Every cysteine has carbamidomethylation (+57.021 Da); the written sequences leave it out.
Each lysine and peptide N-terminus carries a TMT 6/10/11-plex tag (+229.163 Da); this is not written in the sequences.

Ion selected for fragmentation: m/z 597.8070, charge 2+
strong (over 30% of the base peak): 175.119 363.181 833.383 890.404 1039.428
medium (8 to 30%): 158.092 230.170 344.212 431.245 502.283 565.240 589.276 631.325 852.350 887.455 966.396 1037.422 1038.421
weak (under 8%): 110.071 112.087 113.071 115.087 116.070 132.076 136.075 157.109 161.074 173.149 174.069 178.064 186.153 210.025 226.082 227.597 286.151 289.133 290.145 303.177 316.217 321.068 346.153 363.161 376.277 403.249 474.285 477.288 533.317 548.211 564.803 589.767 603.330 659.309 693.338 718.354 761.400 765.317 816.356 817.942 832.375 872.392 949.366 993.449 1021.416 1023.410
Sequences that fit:
#1 GNYEAQQR: 0.98
Monoisotopic mass: 1193.5992 Da
Cleavages seen: 5 of 7
Organism: Mus musculus
Observed mass: 1193.599 Da
Identified fragments:
112.087 immonium R-NH3
136.075 immonium Y
157.109 y1-H2O
158.092 y1-NH3
175.119 y1
230.170 cleaved tag
286.151 y2-NH3
303.177 y2
431.245 y3
502.283 y4
631.325 y5
693.338 b4
890.404 y7-H2O

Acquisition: Derived from Mus musculus. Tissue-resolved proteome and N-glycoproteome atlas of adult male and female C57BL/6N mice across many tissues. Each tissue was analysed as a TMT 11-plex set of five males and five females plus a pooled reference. Enzyme: trypsin. Recorded with HCD fragmentation (instrument: Orbitrap Exploris 240).